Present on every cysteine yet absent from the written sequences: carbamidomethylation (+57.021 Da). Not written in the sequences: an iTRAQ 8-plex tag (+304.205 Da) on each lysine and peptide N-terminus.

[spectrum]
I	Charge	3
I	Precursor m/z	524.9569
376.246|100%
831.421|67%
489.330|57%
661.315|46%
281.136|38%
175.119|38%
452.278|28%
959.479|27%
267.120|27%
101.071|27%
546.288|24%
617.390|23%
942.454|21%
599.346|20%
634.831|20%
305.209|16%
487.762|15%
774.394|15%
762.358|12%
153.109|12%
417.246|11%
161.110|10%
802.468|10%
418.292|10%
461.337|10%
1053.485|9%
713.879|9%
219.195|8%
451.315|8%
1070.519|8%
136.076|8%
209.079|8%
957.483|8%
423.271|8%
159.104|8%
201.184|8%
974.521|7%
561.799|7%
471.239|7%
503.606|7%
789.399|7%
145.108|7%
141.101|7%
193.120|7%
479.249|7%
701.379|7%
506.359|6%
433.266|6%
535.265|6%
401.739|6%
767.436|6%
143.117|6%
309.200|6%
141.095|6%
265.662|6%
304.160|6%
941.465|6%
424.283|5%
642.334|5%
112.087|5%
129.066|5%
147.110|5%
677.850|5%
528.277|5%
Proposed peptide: FFPAFEQARR
Probability: 99%
Modified residues: only the fixed ones; Calculated mass: 1571.8516 Da; Mass error: -1.7 ppm; Matched intensity: 20%; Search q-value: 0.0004; Measured neutral mass: 1571.849 Da
Peak assignments:
mz,ion
175.119,y(1)
265.662,y(4)++
974.521,y(8)
487.762,y(8)++
452.278,b(1)
599.346,b(2)
767.436,b(4)
193.120,y(3)-NH3++
642.334,y(5)-NH3
789.399,y(6)-NH3
957.483,y(8)-NH3
479.249,y(8)-NH3++
424.283,a(1)
101.071,imm Q
112.087,imm R-NH3

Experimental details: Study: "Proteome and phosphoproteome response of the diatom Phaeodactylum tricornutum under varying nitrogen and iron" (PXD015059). The sample is from Phaeodactylum tricornutum. The sample: material: cells. Digested with trypsin. The mass spectrometer used for acquisition was LTQ Orbitrap Velos.